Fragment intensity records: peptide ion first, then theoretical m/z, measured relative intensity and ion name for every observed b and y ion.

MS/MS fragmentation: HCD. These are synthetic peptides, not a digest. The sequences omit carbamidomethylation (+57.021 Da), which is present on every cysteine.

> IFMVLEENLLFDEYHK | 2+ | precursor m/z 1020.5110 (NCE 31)
{261.160, 100} = b(2)
{392.200, 71} = b(3)
{838.373, 41} = y(6)
{951.457, 34} = y(7)
{1436.669, 29} = y(11)
{1307.627, 28} = y(10)
{1549.753, 27} = y(12)
{491.269, 26} = b(4)
{691.305, 24} = y(5)
{576.278, 22} = y(4)
{284.172, 20} = y(2)
{1178.584, 18} = y(9)
{447.235, 14} = y(3)
{1064.541, 11} = y(8)
{976.481, 5} = b(8)
{147.113, 4} = y(1)
{604.353, 4} = b(5)
{1089.565, 3} = b(9)

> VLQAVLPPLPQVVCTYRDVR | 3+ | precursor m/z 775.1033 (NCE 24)
{850.451, 100} = y(14)++
{906.993, 39} = y(15)++
{992.046, 15} = y(17)++
{412.255, 14} = b(4)
{511.324, 14} = b(5)
{956.527, 14} = y(16)++
{624.408, 12} = b(6)
{341.218, 8} = b(3)
{274.187, 7} = y(2)
{213.160, 3} = b(2)
{801.925, 3} = y(13)++
{1056.075, 3} = y(18)++

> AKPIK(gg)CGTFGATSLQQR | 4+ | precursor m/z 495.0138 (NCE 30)
{431.236, 100} = y(3)
{544.320, 41} = y(4)
{631.352, 35} = y(5)
{200.139, 32} = b(2)
{303.178, 25} = y(2)
{175.119, 12} = y(1)
{732.400, 12} = y(6)
{623.324, 10} = b(11)++
{587.805, 9} = b(10)++
{272.664, 7} = y(4)++
{860.458, 6} = y(8)
{410.276, 4} = b(4)
{216.122, 3} = y(3)++
{316.180, 3} = y(5)++
{366.704, 3} = y(6)++
{485.761, 3} = b(8)++
{559.295, 3} = b(9)++
{717.364, 3} = b(13)++
{803.437, 3} = y(7)
{970.514, 3} = b(8)
{673.848, 2} = b(12)++
{1007.527, 2} = y(9)

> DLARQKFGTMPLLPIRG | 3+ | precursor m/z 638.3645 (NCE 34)
{765.498, 100} = y(7)
{442.277, 53} = y(4)
{555.361, 33} = y(5)
{383.253, 27} = y(7)++
{668.445, 20} = y(6)
{229.118, 10} = b(2)
{601.342, 9} = y(11)++
{712.410, 9} = b(6)
{584.315, 7} = b(5)
{1148.588, 7} = b(10)
{430.243, 6} = b(7)++
{456.257, 6} = b(4)
{896.539, 6} = y(8)
{574.798, 4} = b(10)++
{1054.608, 4} = y(10)
{221.642, 3} = y(4)++
{458.754, 3} = b(8)++
{859.478, 3} = b(7)
{916.500, 3} = b(8)
{300.155, 2} = b(3)
{448.773, 2} = y(8)++
{509.277, 2} = b(9)++
{623.324, 2} = b(11)++
{679.866, 2} = b(12)++
{842.988, 2} = y(15)++
{997.586, 2} = y(9)
{1017.548, 2} = b(9)
{232.140, 1} = y(2)
{345.224, 1} = y(3)
{729.419, 1} = y(13)++
{1201.676, 1} = y(11)